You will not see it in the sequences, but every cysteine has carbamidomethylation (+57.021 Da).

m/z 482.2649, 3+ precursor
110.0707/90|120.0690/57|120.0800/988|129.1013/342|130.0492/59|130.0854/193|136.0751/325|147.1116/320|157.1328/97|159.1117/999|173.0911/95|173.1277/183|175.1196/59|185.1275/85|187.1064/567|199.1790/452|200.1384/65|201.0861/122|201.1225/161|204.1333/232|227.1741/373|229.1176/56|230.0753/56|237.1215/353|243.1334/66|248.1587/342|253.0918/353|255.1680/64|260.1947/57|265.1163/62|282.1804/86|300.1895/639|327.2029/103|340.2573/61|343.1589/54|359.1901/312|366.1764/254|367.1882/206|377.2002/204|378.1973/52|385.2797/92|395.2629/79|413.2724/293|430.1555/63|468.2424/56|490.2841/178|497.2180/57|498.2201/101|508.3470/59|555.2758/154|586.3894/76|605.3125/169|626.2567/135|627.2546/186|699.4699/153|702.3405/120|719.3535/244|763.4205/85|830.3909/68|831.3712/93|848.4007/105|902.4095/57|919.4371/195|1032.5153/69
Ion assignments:
mz,ion
129.1013,y1-18
130.0854,y1-17
147.1116,y1
157.1328,int(IA-28)
159.1117,a2
173.0911,int(AE-28)
185.1275,int(IA)
187.1064,b2
199.1790,int(LL-28)
201.0861,int(AE)
201.1225,int(DI-28)
227.1741,int(LL)
229.1176,int(DI)
230.0753,int(ND)
243.1334,int(IE)
248.1587,y2
282.1804,b3-18
300.1895,b3
340.2573,int(LLI)
343.1589,int(NDI)
359.1901,y3-18
377.2002,y3
385.2797,a4
395.2629,b4-18
413.2724,b4
430.1555,int(AEND)
490.2841,y4
508.3470,b5-18
605.3125,y5
719.3535,y6
830.3909,y7-18
831.3712,y7-17
848.4007,y7
902.4095,y8-17
919.4371,y8
1032.5153,y9
Assignment: SVLLIAENDIETK
Probability: 99%
Close rivals: none close
PTMs: none; Calculated mass: 1443.7821 Da; Error: -6.4 ppm; Explained intensity: 61%; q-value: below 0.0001; Residues whose order the peaks leave open: S1-V2
Probable second peptide in the scan: DHIMEIFSTYGK, charge 3, m/z 480.90; its peaks: y2 204.1333, b2 253.0918, b3 366.1764, y4 468.2424, b4 497.2180, y5 555.2758, b5 626.2567, y6 702.3405

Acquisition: The peptides result from digestion with trypsin. Fragmentation: HCD; instrument: Orbitrap Exploris 480.